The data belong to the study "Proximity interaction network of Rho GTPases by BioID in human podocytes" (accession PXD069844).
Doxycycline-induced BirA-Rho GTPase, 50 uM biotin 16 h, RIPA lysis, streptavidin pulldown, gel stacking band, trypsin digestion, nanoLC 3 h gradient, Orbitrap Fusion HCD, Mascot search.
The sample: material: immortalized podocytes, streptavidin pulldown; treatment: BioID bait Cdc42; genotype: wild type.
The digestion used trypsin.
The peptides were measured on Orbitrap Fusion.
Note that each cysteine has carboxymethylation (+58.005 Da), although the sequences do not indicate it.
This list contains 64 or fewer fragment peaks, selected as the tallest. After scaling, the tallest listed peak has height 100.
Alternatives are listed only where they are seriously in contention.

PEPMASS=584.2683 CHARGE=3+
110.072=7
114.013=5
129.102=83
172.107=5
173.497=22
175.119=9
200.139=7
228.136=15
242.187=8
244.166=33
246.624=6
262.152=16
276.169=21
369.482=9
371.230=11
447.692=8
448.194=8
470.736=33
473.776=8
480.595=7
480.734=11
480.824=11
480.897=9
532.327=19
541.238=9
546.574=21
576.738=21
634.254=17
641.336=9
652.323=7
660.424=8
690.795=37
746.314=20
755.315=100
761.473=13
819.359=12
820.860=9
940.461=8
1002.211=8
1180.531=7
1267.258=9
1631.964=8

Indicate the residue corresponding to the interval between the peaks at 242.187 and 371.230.
They sit 129.043 apart, and that matches glutamate (E) (residue mass 129.043).

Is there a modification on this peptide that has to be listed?
No, nothing to report.

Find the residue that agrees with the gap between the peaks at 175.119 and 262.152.
The match is serine (S): gap 87.033, residue mass 87.032.

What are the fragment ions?
175.119 y1 +R | 262.152 y2 +S | 447.692 y7 2+ | 576.738 y9 2+ +EE | 634.254 y10 2+ +D | 690.795 y11 2+ +I | 755.315 y12 2+ +E | 819.359 y13 2+ +K | 546.574 y13 3+ | 242.187 b2 +LK | 371.230 b3 +E | 746.314 y12-H2O 2+ | 448.194 y7 2+ iso1

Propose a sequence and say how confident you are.
#1 LKEIDEECRGEESR 0.99